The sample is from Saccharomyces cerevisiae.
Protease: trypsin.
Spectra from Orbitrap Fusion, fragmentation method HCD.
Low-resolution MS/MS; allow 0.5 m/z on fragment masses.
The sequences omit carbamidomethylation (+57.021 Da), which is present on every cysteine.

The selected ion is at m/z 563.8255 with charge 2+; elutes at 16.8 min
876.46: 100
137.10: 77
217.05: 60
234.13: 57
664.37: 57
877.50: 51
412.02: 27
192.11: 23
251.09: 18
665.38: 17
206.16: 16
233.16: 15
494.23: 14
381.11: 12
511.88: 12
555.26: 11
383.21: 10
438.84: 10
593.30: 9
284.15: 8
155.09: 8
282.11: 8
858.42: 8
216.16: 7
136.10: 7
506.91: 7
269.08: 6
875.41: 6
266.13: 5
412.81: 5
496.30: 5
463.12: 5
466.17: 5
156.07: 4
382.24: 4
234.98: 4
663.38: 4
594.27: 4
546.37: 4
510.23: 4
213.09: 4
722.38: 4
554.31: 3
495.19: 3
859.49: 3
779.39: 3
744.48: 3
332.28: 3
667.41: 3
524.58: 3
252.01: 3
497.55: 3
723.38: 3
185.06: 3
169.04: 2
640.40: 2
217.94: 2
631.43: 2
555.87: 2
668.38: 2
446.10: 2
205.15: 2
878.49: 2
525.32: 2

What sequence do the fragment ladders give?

Taking the precursor at m/z 563.8255 with its charge of 2+, we get a neutral mass of 1125.636 Da.

y ions, from the C-terminus, starting at water plus a proton (19.018):
y? 155.09: +136.07 = residues left unassigned
y? 284.15: +129.06 = E
y? 383.21: +99.06 = V
y? 496.30: +113.09 = L/I
y? 664.37: +168.07 = a mass that would fit A + P
y? 779.39: +115.02 = D
y? 876.46: +97.07 = P
Whole peptide (MH+) minus the last y ion: 250.18 = a mass that would fit H + L/I, or S + Y

Start at 1.007 (a proton) and follow the b series from the N-terminus:
b2 251.09: +250.08 = a mass that would fit H + L/I, or S + Y
b4 463.12: +212.03 = a mass that would fit D + P, or L/I + V
b6 631.43: +168.31 = a mass that would fit A + P
b7 744.48: +113.05 = L/I
Difference between MH+ less water and the last b ion: 364.15 = residues left unassigned

That gives {250.08}PD{168.31}LVE{136.07}; these steps do not settle the rest. L is written for L/I.

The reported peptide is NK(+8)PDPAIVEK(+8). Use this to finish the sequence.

NK(+8) weighs 250.152, for the gap of 250.08.
PA weighs 168.090, for the gap of 168.31.
K(+8) weighs 136.109, for the gap of 136.07.
Total: 1125.636 Da calculated, 1125.636 Da from the precursor.

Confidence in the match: very high
Peak assignments: y1 (155.09) | y2 (284.15) | y3 (383.21) | y4 (496.30) | y6 (664.37) | y7 (779.39) | y8 (876.46) | y8++ (438.84) | b2 (251.09) | b4 (463.12) | b6 (631.43) | b7 (744.48) | y1-H2O (137.10) | y2-H2O (266.13) | y8-H2O (858.42) | b2-H2O (233.16) | b2-NH3 (234.13) | b4-NH3 (446.10) | y6 isotope (665.38) | y8 isotope (877.50)